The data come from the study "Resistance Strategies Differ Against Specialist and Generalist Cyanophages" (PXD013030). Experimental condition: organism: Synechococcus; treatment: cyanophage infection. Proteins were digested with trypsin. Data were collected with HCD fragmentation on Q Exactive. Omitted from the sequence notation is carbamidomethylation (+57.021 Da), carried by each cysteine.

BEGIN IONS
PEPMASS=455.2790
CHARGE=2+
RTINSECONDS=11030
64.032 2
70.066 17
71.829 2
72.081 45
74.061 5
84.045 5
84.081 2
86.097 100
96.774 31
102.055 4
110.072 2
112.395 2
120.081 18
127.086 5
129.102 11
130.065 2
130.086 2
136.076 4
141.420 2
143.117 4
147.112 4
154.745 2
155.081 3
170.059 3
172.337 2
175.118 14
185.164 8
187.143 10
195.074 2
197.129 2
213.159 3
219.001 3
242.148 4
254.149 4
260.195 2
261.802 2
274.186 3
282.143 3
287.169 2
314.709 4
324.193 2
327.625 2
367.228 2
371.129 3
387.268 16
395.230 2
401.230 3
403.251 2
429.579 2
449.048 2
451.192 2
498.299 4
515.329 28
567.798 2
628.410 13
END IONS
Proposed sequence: [Gln->pyro-Glu]-QAVLQLVR
Estimated probability: 98%
Modifications: cyclisation to pyroglutamate on the N-terminus; Elemental formula: C41H72N12O11; Calculated mass: 908.5444 Da; Matched intensity: 60%; Backbone bonds with an ion: 5 of 7; Order not fixed by the main ion series: Q1-V3
Peak labels: imm(V) 72.081, a1 84.045, imm(L/I) 86.097, a2 155.081, y1 175.118, internal VL-CO 185.164, internal VL 213.159, internal LQ 242.148, a3 254.149, y2 274.186, b3 282.143, y5++ 314.709, y3 387.268, b4 395.230, y4-NH3 498.299, y4 515.329, y5 628.410